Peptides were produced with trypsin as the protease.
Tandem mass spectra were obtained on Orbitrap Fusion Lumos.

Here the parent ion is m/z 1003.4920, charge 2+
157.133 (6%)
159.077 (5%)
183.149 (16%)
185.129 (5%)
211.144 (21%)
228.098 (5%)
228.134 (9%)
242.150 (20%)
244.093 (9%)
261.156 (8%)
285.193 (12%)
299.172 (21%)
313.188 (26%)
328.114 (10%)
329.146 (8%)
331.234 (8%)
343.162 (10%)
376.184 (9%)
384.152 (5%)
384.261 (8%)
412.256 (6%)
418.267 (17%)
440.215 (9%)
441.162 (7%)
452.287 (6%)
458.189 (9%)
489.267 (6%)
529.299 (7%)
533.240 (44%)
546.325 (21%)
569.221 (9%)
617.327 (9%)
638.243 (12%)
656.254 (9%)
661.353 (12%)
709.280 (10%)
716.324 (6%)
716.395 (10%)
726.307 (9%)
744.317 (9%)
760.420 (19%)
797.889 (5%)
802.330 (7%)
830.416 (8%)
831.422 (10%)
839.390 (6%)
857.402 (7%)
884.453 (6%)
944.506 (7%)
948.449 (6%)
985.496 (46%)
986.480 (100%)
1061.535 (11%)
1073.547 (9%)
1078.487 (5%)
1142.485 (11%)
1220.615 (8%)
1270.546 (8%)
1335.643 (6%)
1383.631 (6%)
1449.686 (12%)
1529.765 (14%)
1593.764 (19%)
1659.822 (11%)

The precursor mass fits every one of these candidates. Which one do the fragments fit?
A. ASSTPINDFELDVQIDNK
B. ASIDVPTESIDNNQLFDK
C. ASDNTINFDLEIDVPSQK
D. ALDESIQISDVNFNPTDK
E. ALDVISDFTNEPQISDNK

Choose A, ASSTPINDFELDVQIDNK. Per candidate, the matched b and y ions number 14 for A, 1 for B, 2 for C, 1 for D and 3 for E.

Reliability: 99%
Fragment assignments:
261.156  y2
376.184  y3
489.267  y4
617.327  y5
716.395  y6
831.422  y7
944.506  y8
1073.547  y9
1220.615  y10
1335.643  y11
1449.686  y12
1659.822  y14
830.416  y14 2+
159.077  b2
228.098  b3-H2O
329.146  b4-H2O